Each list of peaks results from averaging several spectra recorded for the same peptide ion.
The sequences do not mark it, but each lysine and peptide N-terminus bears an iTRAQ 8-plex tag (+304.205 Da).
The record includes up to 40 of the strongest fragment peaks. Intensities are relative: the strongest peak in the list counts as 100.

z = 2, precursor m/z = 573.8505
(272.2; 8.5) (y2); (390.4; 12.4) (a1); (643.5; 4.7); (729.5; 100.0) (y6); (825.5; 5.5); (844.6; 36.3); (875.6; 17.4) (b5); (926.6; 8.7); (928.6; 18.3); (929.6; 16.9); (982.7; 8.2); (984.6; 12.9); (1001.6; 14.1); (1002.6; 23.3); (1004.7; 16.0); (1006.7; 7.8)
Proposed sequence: LSIAWPR
Match confidence: highly likely, 85%
Runners-up: something else (less likely, 15%)
PTMs: only the fixed ones; Chemical formula: C47[13C]7H87N14[15N]O12; Theoretical neutral mass: 1145.6864 Da; Share of listed intensity explained: 44%; Residues whose order the peaks leave open: S2-W5, P6-R7

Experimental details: Sample origin: Arabidopsis thaliana. Spectra were acquired by CID fragmentation. MS2 resolution: low (0.5 m/z tolerance).